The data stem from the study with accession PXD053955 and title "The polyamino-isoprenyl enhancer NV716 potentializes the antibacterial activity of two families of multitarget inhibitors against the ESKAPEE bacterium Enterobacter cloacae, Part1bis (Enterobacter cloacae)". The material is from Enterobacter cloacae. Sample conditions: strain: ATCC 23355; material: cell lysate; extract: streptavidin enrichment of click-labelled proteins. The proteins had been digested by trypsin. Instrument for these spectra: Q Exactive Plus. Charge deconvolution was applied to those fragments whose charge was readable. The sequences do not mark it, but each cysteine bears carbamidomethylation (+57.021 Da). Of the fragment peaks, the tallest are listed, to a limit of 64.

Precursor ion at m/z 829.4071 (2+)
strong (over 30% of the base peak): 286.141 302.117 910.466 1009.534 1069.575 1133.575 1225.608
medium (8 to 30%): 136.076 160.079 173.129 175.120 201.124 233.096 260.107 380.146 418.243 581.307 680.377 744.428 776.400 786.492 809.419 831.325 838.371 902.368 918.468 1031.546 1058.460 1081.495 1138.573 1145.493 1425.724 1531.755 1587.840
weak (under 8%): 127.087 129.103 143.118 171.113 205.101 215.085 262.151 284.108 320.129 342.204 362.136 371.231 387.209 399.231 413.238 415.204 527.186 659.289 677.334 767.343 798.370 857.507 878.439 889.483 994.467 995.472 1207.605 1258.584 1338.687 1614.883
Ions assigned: 136.076 immonium Y, 173.129 int SI-28, 175.120 y1, 201.124 int SI, 205.101 a2, 215.085 b2-18, 233.096 b2, 262.151 y2, 302.117 b3-18, 320.129 b3, 415.204 b4-18, 418.243 y4, 581.307 y5, 680.377 y6, 809.419 y7, 910.466 y8, 1009.534 y9, 1138.573 y10, 1207.605 y11-18, 1225.608 y11, 1338.687 y12, 1425.724 y13
Peptide matches: {"MTSISEVTEVYGVSR": "near certain"}
PTMs: none; Formula: C70H116N18O26S; Theoretical neutral mass: 1656.8029 Da; Error: -2.0 ppm; Backbone bonds with an ion: 12 of 14; Precursor neutral mass: 1656.800 Da; Residues the ladder does not order: M1-T2, G12-V13